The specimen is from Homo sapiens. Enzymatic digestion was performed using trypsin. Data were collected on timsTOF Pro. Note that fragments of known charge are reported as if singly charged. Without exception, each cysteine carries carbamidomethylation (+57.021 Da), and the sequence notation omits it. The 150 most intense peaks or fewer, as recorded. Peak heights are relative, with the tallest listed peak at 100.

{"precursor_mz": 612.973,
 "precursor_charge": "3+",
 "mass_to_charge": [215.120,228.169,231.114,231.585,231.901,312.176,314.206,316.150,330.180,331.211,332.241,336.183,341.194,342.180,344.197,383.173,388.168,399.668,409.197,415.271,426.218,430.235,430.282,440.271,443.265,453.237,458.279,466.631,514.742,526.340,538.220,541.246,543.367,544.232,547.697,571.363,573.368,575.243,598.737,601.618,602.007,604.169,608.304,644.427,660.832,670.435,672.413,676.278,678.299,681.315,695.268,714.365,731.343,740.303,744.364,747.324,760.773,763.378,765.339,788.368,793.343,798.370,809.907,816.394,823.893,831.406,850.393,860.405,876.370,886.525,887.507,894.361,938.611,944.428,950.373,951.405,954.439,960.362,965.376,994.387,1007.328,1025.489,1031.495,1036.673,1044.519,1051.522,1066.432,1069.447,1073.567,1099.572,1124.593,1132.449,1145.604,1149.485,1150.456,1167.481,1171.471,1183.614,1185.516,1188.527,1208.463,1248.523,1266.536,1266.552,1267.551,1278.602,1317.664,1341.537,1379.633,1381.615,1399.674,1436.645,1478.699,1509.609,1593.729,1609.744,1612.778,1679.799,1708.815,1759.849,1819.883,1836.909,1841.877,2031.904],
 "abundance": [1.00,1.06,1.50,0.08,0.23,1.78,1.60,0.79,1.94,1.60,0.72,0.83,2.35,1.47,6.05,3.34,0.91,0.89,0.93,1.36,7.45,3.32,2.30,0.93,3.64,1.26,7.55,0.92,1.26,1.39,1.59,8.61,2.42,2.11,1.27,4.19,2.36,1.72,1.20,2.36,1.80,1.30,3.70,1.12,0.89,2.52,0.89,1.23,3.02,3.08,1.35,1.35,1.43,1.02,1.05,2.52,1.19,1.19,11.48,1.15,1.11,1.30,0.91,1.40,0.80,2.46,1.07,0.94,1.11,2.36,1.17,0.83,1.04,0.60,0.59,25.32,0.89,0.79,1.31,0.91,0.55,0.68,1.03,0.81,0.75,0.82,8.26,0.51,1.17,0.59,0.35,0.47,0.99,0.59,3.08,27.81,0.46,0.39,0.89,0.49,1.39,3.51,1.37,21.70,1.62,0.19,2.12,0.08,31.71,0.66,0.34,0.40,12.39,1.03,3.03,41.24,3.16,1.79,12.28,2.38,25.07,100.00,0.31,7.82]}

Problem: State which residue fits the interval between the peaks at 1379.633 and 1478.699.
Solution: Here the gap is 99.066, a match for valine (V) with its residue mass of 99.068.

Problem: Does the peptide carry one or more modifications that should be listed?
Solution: No, nothing to report.

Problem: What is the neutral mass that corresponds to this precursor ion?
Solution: The m/z less the proton mass (1.00728), all multiplied by 3, is 1835.897 Da.

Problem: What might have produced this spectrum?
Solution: KVMVIVTDGESHDNHR (firm, 99%)

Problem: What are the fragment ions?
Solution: {"1836.909": "parent", "1609.744": "y14", "1379.633": "y12", "1167.481": "y10", "951.405": "y8", "1266.552": "y11", "1478.699": "y13", "1708.815": "y15", "765.339": "y6", "541.246": "y4", "1066.432": "y9", "458.279": "b4", "426.218": "y3", "571.363": "b5", "1248.523": "y11-H2O", "383.173": "y6^2+", "1150.456": "y10-NH3", "681.315": "y12-H2O^2+", "678.299": "y5", "747.324": "y6-H2O", "670.435": "b6", "543.367": "a5", "341.194": "b3-H2O", "430.282": "a4", "312.176": "y2", "575.243": "y10-H2O^2+", "1267.551": "y11 isotope", "331.211": "a3", "314.206": "IVT internal", "231.114": "VM internal", "342.180": "b3-NH3", "731.343": "y13-NH3^2+", "763.378": "b14^2+", "876.370": "y7-H2O", "228.169": "b2", "440.271": "b4-H2O", "409.197": "y3-NH3", "316.150": "VTD internal", "1149.485": "y10-H2O"}